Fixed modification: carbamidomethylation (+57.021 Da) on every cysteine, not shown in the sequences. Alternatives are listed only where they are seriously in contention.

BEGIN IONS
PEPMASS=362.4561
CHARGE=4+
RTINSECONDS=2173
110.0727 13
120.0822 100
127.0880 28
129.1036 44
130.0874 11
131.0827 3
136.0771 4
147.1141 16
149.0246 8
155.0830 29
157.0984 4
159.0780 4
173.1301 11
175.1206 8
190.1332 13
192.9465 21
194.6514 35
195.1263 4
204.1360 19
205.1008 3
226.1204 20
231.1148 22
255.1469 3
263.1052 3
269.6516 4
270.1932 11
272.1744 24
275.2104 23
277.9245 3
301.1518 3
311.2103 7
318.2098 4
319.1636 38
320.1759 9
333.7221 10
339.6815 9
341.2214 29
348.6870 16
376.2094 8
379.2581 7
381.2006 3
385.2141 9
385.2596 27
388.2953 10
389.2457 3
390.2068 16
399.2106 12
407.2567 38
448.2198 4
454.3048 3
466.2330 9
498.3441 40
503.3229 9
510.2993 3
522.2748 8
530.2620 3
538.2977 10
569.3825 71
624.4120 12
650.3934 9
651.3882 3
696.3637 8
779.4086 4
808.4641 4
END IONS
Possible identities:
* RLHMTGTFDLKK, 99%
Modified residues: none; Mass error: +9.6 ppm; Species: Homo sapiens; Residues the ladder does not order: R1-L2
Explained peaks: 120.0822 (imm(F)); 129.1036 (y1-18); 407.2567 (b3); 194.6514 (y3^2); 127.0880 (b2-17^2); 275.2104 (y2); 390.2068 (b7-18^2); 348.6870 (b6^2); 147.1141 (y1); 110.0727 (imm(H)); 399.2106 (b7^2); 270.1932 (b2); 130.0874 (y1-17); 388.2953 (y3); 538.2977 (b4); 503.3229 (y4); 339.6815 (b6-18^2); 650.3934 (y5); 320.1759 (b5^2); 696.3637 (b6); 379.2581 (a3); 779.4086 (b7-18); 159.0780 (TG internal); 808.4641 (y7); 195.1263 (b3-18^2); 269.6516 (b4^2); 131.0827 (TG-28 internal); 530.2620 (b9^2); 263.1052 (FD internal); 510.2993 (a4); 389.2457 (b3-18)

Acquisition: The sample derives from Homo sapiens. MS/MS fragmentation: HCD.